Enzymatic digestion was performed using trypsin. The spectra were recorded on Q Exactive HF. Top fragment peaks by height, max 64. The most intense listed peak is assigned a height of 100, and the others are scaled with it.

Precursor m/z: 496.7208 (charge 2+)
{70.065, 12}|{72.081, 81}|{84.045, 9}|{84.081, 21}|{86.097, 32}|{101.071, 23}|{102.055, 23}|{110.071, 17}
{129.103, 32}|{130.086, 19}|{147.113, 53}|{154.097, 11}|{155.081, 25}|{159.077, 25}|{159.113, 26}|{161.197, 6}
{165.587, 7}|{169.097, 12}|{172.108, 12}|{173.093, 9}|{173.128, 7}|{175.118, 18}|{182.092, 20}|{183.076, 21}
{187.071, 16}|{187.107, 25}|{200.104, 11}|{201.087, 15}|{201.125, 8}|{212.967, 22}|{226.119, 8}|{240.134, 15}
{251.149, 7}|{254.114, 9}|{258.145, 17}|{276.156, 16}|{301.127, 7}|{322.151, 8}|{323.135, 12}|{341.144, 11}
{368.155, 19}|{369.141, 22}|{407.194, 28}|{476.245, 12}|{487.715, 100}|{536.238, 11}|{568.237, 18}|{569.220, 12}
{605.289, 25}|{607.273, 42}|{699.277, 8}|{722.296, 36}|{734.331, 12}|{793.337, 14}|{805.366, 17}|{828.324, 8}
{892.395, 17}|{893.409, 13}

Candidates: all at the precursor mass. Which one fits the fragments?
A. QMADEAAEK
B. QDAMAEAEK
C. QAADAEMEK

The answer is C.

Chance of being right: 99%
Identified fragments:
mz,ion
147.113,y1 +K
276.156,y2 +E
407.194,y3 +M
536.238,y4 +E
607.273,y5 +A
722.296,y6 +D
793.337,y7 +A
200.104,b2 +QA
129.103,y1-H2O
130.086,y1-NH3
258.145,y2-H2O
182.092,b2-H2O
183.076,b2-NH3
254.114,b3-NH3
368.155,b4-H2O
369.141,b4-NH3
568.237,b6-H2O
569.220,b6-NH3
699.277,b7-H2O
828.324,b8-H2O
101.071,a1
172.108,a2
487.715,precursor-H2O(2+)
159.077,internal AD-CO
173.093,internal AE-CO
187.071,internal AD
201.087,internal AE
84.045,imm(E-H2O)
84.081,imm(K-NH3)
102.055,imm(E)